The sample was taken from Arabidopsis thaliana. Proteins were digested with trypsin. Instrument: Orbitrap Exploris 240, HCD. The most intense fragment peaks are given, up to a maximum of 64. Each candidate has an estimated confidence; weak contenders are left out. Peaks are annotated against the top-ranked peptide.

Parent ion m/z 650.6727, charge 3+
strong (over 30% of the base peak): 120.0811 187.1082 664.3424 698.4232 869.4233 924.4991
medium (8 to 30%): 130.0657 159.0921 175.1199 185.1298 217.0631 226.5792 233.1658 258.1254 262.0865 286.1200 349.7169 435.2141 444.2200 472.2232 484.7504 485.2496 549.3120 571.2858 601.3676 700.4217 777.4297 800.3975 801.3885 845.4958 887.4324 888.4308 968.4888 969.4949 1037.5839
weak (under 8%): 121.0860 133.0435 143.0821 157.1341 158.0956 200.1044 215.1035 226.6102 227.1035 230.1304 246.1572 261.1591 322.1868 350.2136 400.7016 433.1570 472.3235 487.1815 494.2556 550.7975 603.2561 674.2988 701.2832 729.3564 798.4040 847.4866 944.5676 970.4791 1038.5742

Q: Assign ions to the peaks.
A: immonium F 120.0811, immonium F+i 121.0860, y1-17 158.0956, y1 175.1199, a2 187.1082, b2 215.1035, y2 322.1868, int(NEQD) 487.1815, y4 549.3120, y5 664.3424, b6 701.2832, y6 777.4297, y7 924.4991, y8 1037.5839

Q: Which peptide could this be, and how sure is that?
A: DVNEQDVLLFIDNIFR
Conf.: 99%

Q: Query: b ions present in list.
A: b2 and b6.